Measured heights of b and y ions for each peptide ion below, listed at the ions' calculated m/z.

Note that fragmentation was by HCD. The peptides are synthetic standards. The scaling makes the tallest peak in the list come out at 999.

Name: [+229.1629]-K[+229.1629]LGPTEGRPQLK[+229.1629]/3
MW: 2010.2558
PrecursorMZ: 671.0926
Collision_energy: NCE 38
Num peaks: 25
294.218 40 b1(2+)
357.739 120 y4(2+)
376.276 260 y1
379.270 50 b3(2+)
464.301 999 y6(2+)
478.321 40 b5(2+)
489.360 170 y2
542.842 120 b6(2+)
571.353 60 b7(2+)
587.428 350 b1
617.418 60 y3
627.872 100 y9(2+)
649.403 619 b8(2+)
700.512 120 b2
712.925 300 y11(2+)
714.471 739 y4
757.534 50 b3
761.959 50 b10(2+)
818.501 30 b11(2+)
955.634 40 b5
1084.677 180 b6
1141.698 20 b7
1254.737 30 y9
1311.758 50 y10
1424.842 60 y11

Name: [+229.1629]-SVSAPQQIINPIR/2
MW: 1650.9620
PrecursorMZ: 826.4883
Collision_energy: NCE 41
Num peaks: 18
175.119 999 y1
288.203 50 y2
317.202 569 b1
385.256 190 y3
416.271 250 b2
499.299 90 y4
503.303 500 b3
574.340 759 b4
575.341 250 y10(2+)
612.383 60 y5
725.467 50 y6
799.451 240 b6
927.510 190 b7
1040.594 70 b8
1078.637 310 y9
1149.674 100 y10
1236.706 130 y11
1335.774 60 y12

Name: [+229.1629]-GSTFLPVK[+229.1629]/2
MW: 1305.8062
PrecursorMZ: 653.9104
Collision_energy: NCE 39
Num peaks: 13
287.192 150 b1
374.224 160 b2
376.276 639 y1
475.271 300 b3
475.344 60 y2
572.397 999 y3
622.340 629 b4
685.481 150 y4
735.424 470 b5
832.549 40 y5
931.545 50 b7
933.597 20 y6
1020.629 20 y7

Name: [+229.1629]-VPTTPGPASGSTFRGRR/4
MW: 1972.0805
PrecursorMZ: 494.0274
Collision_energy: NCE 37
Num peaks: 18
175.119 430 y1
329.239 999 b1
331.220 40 y2
388.242 20 y3
397.883 380 y11(3+)
416.890 30 y12(3+)
426.291 30 b2
440.249 10 y7(2+)
449.241 210 y13(3+)
468.760 90 y8(2+)
512.276 390 y9(2+)
527.339 460 b3
547.794 420 y10(2+)
596.321 629 y11(2+)
624.831 969 y12(2+)
628.387 529 b4
673.358 490 y13(2+)
782.461 80 b6

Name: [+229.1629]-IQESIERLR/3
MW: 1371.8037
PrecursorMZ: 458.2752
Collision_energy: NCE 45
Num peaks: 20
175.119 909 y1
222.656 150 y3(2+)
287.177 20 y4(2+)
288.203 340 y2
343.254 999 b1
343.719 20 y5(2+)
387.235 120 y6(2+)
444.304 80 y3
451.756 20 y7(2+)
471.313 749 b2
515.786 60 y8(2+)
543.311 10 b7(2+)
600.355 460 b3
686.431 20 y5
687.387 200 b4
773.463 60 y6
800.472 20 b5
902.505 30 y7
929.514 30 b6
1030.564 20 y8

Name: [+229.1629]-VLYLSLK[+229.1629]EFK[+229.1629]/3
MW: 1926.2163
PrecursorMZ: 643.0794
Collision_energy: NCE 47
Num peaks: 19
329.239 999 b1
376.276 370 y1
442.323 659 b2
505.326 60 y4(2+)
523.344 290 y2
561.868 30 y5(2+)
605.386 480 b3
638.426 20 b7(2+)
652.387 250 y3
661.926 40 y7(2+)
702.947 30 b8(2+)
718.470 170 b4
743.458 40 y8(2+)
800.000 20 y9(2+)
805.502 160 b5
918.586 30 b6
1009.645 40 y4
1122.729 20 y5
1209.761 30 y6

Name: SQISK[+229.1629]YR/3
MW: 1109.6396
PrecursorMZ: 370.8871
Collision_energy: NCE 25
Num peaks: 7
175.119 40 y1
216.098 170 b2
338.182 20 y2
348.224 30 y3(2+)
391.740 360 y4(2+)
448.282 999 y5(2+)
512.311 50 y6(2+)

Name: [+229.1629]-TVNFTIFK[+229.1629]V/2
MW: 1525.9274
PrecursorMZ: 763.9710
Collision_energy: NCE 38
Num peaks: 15
331.218 999 b1
430.286 541 b2
475.344 541 y2
544.329 583 b3
622.413 833 y3
691.398 500 b4
705.431 500 b8(2+)
735.497 333 y4
792.445 666 b5
836.544 375 y5
905.529 458 b6
983.613 250 y6
1052.598 208 b7
1097.656 333 y7
1196.724 208 y8

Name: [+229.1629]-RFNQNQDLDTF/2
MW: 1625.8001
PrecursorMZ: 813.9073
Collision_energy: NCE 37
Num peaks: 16
166.086 100 y1
267.134 70 y2
386.271 40 b1
445.246 70 b5(2+)
509.275 80 b6(2+)
533.340 20 b2
566.788 999 b7(2+)
623.331 60 b8(2+)
647.383 60 b3
680.844 559 b9(2+)
731.368 40 b10(2+)
775.441 40 b4
889.484 90 b5
1017.543 30 b6
1132.570 230 b7
1360.681 100 b9

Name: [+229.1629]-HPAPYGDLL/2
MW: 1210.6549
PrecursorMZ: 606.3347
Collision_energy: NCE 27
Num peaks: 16
132.102 10 y1
245.186 70 y2
316.690 20 b4(2+)
367.229 180 b1
398.221 50 b5(2+)
426.732 30 b6(2+)
464.282 10 b2
484.245 999 b7(2+)
535.319 460 b3
540.787 290 b8(2+)
677.350 150 y6
795.435 40 b5
845.440 30 y8
852.457 30 b6
967.484 140 b7
1080.568 20 b8

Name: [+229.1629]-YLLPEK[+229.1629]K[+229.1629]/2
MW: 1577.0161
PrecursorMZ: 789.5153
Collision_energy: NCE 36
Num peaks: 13
376.276 280 y1
393.234 390 b1
480.318 160 y4(2+)
506.318 639 b2
536.860 90 y5(2+)
593.402 70 y6(2+)
619.402 509 b3
733.534 130 y2
845.497 50 b5
959.629 999 y4
1072.713 220 y5
1185.797 180 y6
1202.755 40 b6